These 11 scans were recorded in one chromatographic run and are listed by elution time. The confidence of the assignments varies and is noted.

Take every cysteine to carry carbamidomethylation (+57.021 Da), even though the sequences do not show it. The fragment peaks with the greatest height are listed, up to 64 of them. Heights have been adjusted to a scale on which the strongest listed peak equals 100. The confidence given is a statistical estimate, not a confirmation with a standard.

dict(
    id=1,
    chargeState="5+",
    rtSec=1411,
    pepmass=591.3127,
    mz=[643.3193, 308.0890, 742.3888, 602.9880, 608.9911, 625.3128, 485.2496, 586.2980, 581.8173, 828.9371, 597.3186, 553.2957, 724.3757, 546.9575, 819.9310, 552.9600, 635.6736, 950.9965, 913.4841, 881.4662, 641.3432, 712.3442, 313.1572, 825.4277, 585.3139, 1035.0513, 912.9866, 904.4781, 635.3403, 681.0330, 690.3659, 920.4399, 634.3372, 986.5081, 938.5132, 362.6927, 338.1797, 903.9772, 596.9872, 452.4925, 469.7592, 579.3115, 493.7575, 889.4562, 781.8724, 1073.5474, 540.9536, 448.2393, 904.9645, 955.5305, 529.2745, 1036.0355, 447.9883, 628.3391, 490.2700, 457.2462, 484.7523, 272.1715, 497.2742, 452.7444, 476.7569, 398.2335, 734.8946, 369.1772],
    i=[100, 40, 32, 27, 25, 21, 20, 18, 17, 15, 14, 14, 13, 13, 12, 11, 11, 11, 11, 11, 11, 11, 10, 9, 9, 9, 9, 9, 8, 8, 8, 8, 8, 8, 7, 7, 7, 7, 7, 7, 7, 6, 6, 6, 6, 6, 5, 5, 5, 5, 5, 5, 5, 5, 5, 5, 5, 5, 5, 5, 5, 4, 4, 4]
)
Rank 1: AAPAPAAEKPVEKPGHQVTSPFVGTFYR
Estimated confidence: 90%
Precursor error: -0.8 ppm; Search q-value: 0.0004; Neutral mass: 2951.527 Da; Specificity: one end was not made by the enzyme; Stretches of unproven order: A1-A4, P5-A6, A7-P10, V11-T19, Y27-R28
Identified fragments:
338.1797 y2
485.2496 y3
586.2980 y4
643.3193 y5
742.3888 y6
889.4562 y7
986.5081 y8
493.7575 y8++
1073.5474 y9
825.4277 y22+++
881.4662 y24+++
904.4781 b10
452.7444 b10++
625.3128 y5-H2O
313.1572 y5-H2O++
724.3757 y6-H2O
362.6927 y6-H2O++
484.7523 y8-H2O++
369.1772 int(PAAE)
497.2742 int(PAAEK)

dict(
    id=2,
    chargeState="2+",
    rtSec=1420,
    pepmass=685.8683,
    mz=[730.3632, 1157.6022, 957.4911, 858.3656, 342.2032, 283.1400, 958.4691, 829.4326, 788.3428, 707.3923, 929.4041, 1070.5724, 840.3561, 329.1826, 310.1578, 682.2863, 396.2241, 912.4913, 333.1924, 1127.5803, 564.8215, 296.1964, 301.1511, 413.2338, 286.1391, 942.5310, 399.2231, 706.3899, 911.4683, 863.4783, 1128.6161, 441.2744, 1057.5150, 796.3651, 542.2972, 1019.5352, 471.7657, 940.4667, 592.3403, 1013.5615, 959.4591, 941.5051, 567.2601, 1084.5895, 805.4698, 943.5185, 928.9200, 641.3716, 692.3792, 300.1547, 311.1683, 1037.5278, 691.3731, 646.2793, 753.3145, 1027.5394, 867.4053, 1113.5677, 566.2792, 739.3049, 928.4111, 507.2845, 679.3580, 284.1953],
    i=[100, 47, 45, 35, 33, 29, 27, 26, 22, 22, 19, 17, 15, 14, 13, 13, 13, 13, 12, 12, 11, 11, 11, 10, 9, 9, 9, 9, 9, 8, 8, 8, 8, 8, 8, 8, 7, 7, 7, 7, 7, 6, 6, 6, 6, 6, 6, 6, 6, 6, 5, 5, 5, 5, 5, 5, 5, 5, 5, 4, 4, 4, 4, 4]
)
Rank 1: NVSIQVPASWNR
Estimated confidence: 40%
Alternative assignments: NVSLQVPASWNR (40%)
Neutral mass: 1369.722 Da
Identified fragments (best match):
730.3632 y6
829.4326 y7
957.4911 y8
1070.5724 y9
1157.6022 y10
301.1511 b3
542.2972 b5
940.4667 y8-NH3
283.1400 b3-H2O
396.2241 b4-H2O
329.1826 int(SIQ)

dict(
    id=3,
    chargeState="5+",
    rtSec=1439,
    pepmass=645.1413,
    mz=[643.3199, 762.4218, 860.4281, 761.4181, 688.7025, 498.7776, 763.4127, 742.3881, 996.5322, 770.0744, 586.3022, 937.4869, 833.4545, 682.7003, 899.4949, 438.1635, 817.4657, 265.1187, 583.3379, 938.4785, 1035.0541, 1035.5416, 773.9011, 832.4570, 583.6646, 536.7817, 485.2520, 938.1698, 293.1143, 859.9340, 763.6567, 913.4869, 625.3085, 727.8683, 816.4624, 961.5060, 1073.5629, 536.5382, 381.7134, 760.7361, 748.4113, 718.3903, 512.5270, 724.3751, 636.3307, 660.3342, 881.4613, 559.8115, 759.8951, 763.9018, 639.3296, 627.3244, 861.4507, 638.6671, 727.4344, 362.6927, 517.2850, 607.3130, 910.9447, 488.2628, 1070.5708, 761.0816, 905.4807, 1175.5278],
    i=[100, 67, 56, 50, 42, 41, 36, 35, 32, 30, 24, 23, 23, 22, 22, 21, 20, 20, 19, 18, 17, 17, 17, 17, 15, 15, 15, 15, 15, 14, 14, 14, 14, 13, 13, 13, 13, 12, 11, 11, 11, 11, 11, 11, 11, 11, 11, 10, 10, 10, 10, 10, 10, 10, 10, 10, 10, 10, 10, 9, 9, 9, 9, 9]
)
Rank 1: ATPAAPAPAAEKPVEKPGHQVTSPFVGTFYR
Estimated confidence: 90%
Precursor error: +1.0 ppm; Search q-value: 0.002; From protein: Biotin carboxyl carrier protein of acetyl-CoA carboxylase (accB, Q1D0B8); Protein positions: 104-134; Neutral mass: 3220.670 Da; Specificity: one end was not made by the enzyme; Stretches of unproven order: A1-A5, P6-A7, P8-A9, A10-T22, S23-F25, F29-R31
Identified fragments:
485.2520 y3
586.3022 y4
643.3199 y5
742.3881 y6
1073.5629 y9
881.4613 y24+++
937.4869 y26+++
748.4113 b9
625.3085 y5-H2O
724.3751 y6-H2O
362.6927 y6-H2O++
833.4545 b18-H2O++

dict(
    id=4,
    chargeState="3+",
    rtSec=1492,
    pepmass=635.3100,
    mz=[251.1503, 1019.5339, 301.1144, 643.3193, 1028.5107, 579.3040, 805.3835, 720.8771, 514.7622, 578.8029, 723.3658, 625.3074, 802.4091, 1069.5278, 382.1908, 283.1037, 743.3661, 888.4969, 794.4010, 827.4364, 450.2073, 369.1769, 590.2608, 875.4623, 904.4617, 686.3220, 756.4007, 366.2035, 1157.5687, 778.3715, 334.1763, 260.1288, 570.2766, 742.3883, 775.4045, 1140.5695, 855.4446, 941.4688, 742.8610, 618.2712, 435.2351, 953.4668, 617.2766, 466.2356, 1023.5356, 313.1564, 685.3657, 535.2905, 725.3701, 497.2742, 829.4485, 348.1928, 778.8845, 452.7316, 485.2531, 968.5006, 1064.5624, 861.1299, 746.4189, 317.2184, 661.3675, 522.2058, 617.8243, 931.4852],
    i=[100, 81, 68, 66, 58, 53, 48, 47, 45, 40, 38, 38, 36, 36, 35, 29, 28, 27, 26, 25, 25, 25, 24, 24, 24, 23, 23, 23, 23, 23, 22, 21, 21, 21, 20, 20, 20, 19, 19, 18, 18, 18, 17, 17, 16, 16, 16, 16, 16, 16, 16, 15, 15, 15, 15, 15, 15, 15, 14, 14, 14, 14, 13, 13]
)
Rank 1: no reliable match
Neutral mass: 1902.908 Da

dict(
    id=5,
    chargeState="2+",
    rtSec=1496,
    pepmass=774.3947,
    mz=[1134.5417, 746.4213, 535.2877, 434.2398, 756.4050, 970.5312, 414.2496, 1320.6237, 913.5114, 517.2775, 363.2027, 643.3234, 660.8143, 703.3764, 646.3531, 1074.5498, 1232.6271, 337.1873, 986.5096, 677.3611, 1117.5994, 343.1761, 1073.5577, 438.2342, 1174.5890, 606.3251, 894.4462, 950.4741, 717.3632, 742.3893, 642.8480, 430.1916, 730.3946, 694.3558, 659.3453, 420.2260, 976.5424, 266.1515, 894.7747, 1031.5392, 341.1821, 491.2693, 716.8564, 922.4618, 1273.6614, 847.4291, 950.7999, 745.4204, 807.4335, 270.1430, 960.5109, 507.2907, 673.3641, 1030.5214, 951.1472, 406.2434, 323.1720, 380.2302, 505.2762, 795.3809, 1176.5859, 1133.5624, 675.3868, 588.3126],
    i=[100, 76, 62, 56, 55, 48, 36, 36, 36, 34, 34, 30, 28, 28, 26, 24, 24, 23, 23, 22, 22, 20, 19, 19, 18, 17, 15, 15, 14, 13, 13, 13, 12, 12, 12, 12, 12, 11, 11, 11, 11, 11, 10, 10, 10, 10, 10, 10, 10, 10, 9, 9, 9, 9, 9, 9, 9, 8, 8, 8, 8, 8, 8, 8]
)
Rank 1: SNIDFGPAVGTELAR isolated at M+1
Estimated confidence: 99%
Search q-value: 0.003; From protein: Tat (Twin-arginine translocation) pathway signal sequence domain protein (MXAN_1003, Q1DDK9); Protein positions: 116-130; Neutral mass: 1546.775 Da (M+1 peak); Stretches of unproven order: S1-N2, P7-A8, G10-R15
Identified fragments:
646.3531 y6
745.4204 y7
913.5114 y9
970.5312 y10
1117.5994 y11
1232.6271 y12
673.3641 y13++
430.1916 b4
746.4213 y7 isotope

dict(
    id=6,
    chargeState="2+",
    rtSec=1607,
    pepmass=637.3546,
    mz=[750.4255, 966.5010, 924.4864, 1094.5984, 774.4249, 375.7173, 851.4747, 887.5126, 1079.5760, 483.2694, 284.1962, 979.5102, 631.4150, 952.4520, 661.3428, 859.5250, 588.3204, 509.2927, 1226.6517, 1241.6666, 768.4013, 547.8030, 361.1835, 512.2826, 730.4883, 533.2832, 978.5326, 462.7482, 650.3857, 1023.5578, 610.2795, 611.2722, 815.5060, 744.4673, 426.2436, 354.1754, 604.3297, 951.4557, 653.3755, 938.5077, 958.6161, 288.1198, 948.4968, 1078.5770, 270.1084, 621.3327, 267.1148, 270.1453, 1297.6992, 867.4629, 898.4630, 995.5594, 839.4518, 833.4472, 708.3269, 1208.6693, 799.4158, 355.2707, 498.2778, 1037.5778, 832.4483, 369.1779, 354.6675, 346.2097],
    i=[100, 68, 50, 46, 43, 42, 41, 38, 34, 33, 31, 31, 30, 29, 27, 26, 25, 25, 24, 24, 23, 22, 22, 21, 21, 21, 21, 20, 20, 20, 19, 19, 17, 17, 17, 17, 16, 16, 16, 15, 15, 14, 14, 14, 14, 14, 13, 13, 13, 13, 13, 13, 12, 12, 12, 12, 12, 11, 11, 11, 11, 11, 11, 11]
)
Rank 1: GETVLLQNPFR
Estimated confidence: 85%
Precursor error: +9.4 ppm; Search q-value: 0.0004; From protein: Adenylosuccinate synthetase (purA, Q1D936); Protein positions: 425-435; Neutral mass: 1272.695 Da; Stretches of unproven order: G1-T3, N8-R11
Identified fragments:
533.2832 y4
661.3428 y5
774.4249 y6
887.5126 y7
288.1198 b3
270.1084 b3-H2O
369.1779 b4-H2O

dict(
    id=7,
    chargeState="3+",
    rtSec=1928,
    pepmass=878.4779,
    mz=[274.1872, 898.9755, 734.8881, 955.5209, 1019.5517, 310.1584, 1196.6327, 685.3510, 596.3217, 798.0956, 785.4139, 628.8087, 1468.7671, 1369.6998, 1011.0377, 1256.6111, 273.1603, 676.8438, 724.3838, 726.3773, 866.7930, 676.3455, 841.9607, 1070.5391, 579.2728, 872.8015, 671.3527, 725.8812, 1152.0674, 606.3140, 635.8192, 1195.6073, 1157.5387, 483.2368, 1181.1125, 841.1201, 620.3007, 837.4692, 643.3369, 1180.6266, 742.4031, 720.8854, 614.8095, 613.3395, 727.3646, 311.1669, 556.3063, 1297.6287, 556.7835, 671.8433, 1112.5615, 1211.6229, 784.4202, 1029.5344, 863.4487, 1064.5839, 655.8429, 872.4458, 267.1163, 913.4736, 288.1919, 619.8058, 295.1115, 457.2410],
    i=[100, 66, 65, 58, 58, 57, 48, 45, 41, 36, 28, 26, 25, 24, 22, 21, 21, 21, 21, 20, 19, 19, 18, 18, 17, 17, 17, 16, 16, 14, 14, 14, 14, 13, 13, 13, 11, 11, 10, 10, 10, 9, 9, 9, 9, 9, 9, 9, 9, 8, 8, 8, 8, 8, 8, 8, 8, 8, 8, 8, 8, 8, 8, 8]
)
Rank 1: LQK(+226.08)QLNLTPEQLEVLDRDVR
Estimated confidence: 40%
Neutral mass: 2632.412 Da
Identified fragments:
274.1872 y2
273.1603 y4++
1468.7671 y12
734.8881 y12++
785.4139 y13++
841.9607 y14++
898.9755 y15++
955.5209 y16++
1019.5517 y17++
1196.6327 y18++
798.0956 y18+++
596.3217 b3
724.3838 b4
837.4692 b5
1064.5839 b7
1180.6266 b18++
613.3395 y10-NH3++
725.8812 y12-H2O++
726.3773 y12-NH3++
1011.0377 y17-NH3++
872.4458 b13-H2O++
872.8015 prec-NH3+++
483.2368 int(QK(+226.08))

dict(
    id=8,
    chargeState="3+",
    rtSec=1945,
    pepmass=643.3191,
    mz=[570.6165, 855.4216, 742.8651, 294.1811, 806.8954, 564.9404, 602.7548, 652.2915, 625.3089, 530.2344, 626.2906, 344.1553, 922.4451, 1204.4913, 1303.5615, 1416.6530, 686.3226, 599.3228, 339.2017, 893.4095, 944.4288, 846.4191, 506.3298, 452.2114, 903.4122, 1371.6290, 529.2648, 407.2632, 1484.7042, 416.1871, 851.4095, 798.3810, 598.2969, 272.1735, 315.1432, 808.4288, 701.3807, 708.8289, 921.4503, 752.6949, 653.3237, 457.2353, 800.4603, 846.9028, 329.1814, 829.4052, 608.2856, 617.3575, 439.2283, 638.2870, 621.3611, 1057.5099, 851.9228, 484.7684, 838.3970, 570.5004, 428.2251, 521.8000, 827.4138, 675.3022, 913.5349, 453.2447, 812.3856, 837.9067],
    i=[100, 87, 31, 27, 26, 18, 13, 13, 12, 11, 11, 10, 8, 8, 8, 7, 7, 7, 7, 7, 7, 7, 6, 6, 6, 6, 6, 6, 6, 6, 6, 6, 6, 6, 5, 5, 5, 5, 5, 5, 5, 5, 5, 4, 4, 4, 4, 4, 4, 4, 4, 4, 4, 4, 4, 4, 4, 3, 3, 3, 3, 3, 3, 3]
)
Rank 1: AFPQINAEIDGEDVIFK plus a sodium ion in place of a proton (+21.982 Da), site not determined
Estimated confidence: 90%
Neutral mass: 1926.935 Da
Identified fragments:
294.1811 y2
407.2632 y3
506.3298 y4
621.3611 y5
829.4052 y7
944.4288 y8
1057.5099 y9
529.2648 y9++
1371.6290 y12
686.3226 y12++
1484.7042 y13
742.8651 y13++
806.8954 y14++
855.4216 y15++
570.6165 y15+++
812.3856 y7-NH3
798.3810 y14-NH3++
846.4191 y15-H2O++
846.9028 y15-NH3++
339.2017 int(PQI)
453.2447 int(PQIN)
653.3237 int(PQINAE)

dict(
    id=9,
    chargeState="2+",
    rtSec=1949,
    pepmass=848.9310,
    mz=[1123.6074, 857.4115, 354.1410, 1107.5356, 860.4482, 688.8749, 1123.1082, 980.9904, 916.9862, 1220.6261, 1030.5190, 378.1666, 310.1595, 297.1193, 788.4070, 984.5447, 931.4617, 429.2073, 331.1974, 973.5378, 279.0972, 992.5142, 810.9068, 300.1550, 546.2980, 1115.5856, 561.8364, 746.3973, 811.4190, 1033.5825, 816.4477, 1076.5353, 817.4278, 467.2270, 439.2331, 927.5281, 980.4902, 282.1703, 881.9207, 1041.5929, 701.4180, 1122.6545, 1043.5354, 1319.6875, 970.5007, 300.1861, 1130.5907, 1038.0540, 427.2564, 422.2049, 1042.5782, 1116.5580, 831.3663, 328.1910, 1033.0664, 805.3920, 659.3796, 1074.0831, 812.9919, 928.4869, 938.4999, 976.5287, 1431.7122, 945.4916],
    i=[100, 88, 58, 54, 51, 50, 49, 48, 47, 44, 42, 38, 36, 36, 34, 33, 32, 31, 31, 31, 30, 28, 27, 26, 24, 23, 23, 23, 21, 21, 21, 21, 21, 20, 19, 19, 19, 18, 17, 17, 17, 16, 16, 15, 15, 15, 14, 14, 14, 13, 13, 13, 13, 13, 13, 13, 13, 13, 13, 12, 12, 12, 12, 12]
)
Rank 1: YDVVLN(+0.98)GFEIGGGSIR
Estimated confidence: 90%
Precursor error: +0.4 ppm; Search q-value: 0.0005; From protein: Aspartate--tRNA(Asp/Asn) ligase (aspS, A0A7Y4MUL5); Protein positions: 490-505; Neutral mass: 1695.847 Da; Stretches of unproven order: Y1-D2, G7-E9, G11-R16
Identified fragments:
546.2980 y6
659.3796 y7
992.5142 y10
1107.5356 y11
1220.6261 y12
1319.6875 y13
279.0972 b2
378.1666 b3

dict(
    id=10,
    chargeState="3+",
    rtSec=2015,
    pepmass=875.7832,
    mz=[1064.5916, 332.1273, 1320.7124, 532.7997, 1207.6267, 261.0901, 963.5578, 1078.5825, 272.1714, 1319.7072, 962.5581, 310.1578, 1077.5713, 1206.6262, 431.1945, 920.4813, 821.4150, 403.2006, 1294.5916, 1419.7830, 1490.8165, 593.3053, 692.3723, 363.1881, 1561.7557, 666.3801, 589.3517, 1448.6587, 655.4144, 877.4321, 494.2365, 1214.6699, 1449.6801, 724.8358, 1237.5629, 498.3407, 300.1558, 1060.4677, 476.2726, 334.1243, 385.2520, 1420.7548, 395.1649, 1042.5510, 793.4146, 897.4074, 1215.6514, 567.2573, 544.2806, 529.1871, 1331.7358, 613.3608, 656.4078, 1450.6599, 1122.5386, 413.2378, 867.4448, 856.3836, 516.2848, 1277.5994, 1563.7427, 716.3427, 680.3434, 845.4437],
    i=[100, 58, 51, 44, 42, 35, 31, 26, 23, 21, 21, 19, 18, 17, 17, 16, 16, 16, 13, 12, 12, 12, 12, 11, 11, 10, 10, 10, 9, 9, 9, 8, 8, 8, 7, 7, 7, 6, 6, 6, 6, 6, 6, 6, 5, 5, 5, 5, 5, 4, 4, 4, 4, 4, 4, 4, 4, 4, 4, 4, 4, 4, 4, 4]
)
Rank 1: DAAHVVVEVSDDGPGIPK(+226.08)DLLPR
Estimated confidence: 90%
Precursor error: +0.4 ppm; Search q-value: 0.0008; Neutral mass: 2624.328 Da; Stretches of unproven order: D1-H4, S10-D11, P14-G15, P17-K18, P22-R23
Identified fragments:
272.1714 y2
385.2520 y3
498.3407 y4
613.3608 y5
1064.5916 y7
532.7997 y7++
1331.7358 y10
666.3801 y10++
395.1649 b4
494.2365 b5
593.3053 b6
692.3723 b7
821.4150 b8
920.4813 b9
1122.5386 b11
1237.5629 b12
1294.5916 b13
1448.6587 b15
724.8358 b15++
1561.7557 b16
793.4146 a8
567.2573 int(PK(+226.08)D)
680.3434 int(IPK(+226.08)D)

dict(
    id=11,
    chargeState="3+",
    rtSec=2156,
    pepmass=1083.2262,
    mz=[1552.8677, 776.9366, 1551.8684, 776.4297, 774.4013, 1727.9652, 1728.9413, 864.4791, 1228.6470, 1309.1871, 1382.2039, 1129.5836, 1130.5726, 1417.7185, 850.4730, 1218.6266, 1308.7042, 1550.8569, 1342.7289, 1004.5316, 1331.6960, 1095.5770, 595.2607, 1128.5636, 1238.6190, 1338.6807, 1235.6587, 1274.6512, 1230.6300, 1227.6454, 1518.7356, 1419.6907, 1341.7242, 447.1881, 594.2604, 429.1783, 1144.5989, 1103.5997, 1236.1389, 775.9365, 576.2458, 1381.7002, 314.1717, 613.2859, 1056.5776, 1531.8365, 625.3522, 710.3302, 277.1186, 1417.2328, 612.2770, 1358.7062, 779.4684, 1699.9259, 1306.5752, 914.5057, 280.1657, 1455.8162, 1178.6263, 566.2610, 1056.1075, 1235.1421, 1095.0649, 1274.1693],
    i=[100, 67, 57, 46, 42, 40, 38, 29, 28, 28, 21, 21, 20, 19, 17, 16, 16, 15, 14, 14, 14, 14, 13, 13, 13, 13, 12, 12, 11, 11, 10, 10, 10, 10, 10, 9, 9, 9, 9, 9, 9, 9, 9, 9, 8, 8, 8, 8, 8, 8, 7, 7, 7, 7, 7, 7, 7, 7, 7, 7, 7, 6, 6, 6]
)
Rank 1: IGMTQVFNDEGNLVPVTVIDVGTCQVVGKR isolated at M+2
Estimated confidence: 55%
Alternative assignments: IGMTQVFNDEGN(+0.98)LVPVTVIDVGTCQVVGKR isolated at M+1 (30%)
From protein: Large ribosomal subunit protein uL3 (rplC, Q1D706); Protein positions: 9-38; Neutral mass: 3246.657 Da (M+2 peak)
Identified fragments (best match):
1004.5316 y9
1103.5997 y10
1218.6266 y11
1531.8365 y14
864.4791 y16++
1235.1421 y23++
1306.5752 b12
1518.7356 b14

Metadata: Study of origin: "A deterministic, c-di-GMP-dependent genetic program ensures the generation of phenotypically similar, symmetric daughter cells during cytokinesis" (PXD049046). Source species: Myxococcus xanthus. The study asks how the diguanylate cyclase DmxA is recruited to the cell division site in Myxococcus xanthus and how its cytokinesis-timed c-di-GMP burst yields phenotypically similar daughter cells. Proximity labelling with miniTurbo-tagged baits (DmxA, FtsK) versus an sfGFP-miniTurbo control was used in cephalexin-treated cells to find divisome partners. Recorded for this sample: material: cells; treatment: biotin 100 µM and cephalexin 35 µg/ml; time: 4 h; medium: 1% CTT liquid medium; extract: streptavidin enrichment of biotinylated proteins, on-bead tryptic digest. Proteolysis: trypsin. MS instrument: Orbitrap Exploris 480 | fragmentation: HCD.